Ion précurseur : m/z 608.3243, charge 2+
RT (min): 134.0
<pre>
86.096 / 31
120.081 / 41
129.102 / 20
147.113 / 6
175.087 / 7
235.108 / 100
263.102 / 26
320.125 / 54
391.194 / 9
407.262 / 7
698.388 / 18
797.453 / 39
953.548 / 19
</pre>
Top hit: DFGVVYQFLK (99%)
Chemical formula: C60H86N12O15
Monoisotopic mass: 1214.6336 Da
Mass error: +0.4 ppm
Share of listed intensity explained: 96%
Protein: Probable 3-hydroxyisobutyrate dehydrogenase, mitochondrial (B0250.5, Q9XTI0)
Position in protein: 286-295
Species: Caenorhabditis elegans
Observed mass: 1214.634 Da
Order taken from the database: D1-F2, Y6-Q7, F8-L9
Annotation: 147.113 [y1], 407.262 [y3], 698.388 [y5], 797.453 [y6], 953.548 [y8], 263.102 [b2], 320.125 [b3], 129.102 [y1-18], 235.108 [a2], 86.096 [immonium L/I], 120.081 [immonium F]

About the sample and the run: The sample is from Caenorhabditis elegans. Recorded for this sample: material: whole animals, neuronal proteins labelled by TurboID; genotype: pkc-1(nj3) loss of function; pan-neuronal TurboID; time: young adult; extract: streptavidin-enriched proteins, total peptides. Digestion enzyme: trypsin. The measurements used Q Exactive HF as the mass spectrometer and HCD for fragmentation.